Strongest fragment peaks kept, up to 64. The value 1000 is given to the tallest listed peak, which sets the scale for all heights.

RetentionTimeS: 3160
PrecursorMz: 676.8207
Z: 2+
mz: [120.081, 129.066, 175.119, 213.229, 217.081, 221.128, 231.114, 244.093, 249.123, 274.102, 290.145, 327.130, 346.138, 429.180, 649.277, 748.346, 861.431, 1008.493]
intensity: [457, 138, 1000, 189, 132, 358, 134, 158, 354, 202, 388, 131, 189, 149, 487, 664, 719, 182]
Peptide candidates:
1. AGDTFIVTEEDR: 0.75
2. AGDTFLVTEEDR: 0.20
I/L variants: identical fragment masses.
Matched peaks (best match):
175.119 → y1
861.431 → y7
748.346 → y6
649.277 → y5
120.081 → imm F
290.145 → y2
221.128 → int TF-CO
249.123 → int TF
274.102 → int GDT
1008.493 → y8
244.093 → b3
129.066 → b2
231.114 → int TF-H2O
217.081 → int DT
327.130 → b4-H2O

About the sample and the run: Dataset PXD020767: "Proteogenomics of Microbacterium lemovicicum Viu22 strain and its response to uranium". This one is from Microbacterium sp. LEw-1055. Recorded for this sample: strain: Viu22. Protein cleavage by trypsin. Acquired on Q Exactive HF.